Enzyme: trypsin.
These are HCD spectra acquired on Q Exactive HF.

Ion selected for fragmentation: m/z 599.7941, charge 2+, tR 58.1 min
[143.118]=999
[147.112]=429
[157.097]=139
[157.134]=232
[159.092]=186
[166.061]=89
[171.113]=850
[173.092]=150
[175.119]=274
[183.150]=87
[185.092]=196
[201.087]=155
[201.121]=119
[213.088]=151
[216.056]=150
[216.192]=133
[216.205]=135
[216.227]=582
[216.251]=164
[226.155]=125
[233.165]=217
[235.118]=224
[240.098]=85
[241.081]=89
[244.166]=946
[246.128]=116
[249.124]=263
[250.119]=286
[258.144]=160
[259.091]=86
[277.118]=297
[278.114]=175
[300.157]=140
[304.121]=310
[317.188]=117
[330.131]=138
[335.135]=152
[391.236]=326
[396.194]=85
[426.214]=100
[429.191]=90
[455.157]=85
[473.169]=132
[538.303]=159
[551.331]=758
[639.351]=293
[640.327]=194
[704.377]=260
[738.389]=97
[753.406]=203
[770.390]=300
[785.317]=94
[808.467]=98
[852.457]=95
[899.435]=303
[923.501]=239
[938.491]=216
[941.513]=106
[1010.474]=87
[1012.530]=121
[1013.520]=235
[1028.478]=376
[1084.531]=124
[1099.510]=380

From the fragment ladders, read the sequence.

Taking the precursor at m/z 599.7941 with its charge of 2+, we get a neutral mass of 1197.574 Da.

Here is the y series, read from the C-terminus and starting from water plus a proton (19.018):
y1 147.112: +128.094 = K
y2 244.166: +97.054 = P
y3 391.236: +147.070 = F
y4 538.303: +147.067 = F
y5 639.351: +101.048 = T
y6 770.390: +131.039 = M
y7 899.435: +129.045 = E
y8 1028.478: +129.043 = E
y9 1099.510: +71.032 = A
How far from the last y ion to MH+? 99.07 = V

b series (read from the N-terminus; start 1.007, a proton):
b2 171.113: +170.106 = possibly A + V, or G + L/I (order not shown)
b3 300.157: +129.044 = E

The peptide VAEEMTFFPK is the match, with a theoretical mass of 1197.574 Da.

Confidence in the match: very high, 99%
Interpreted peaks: a2 = 143.12, y1 = 147.11, b2 = 171.11, y2-18 = 226.16, y2 = 244.17, b3 = 300.16, internal AEE = 330.13, y3 = 391.24, internal TFF = 396.19, y4 = 538.30, y5 = 639.35, y6 = 770.39, y7 = 899.44, y8-18 = 1010.47, y8 = 1028.48, y9 = 1099.51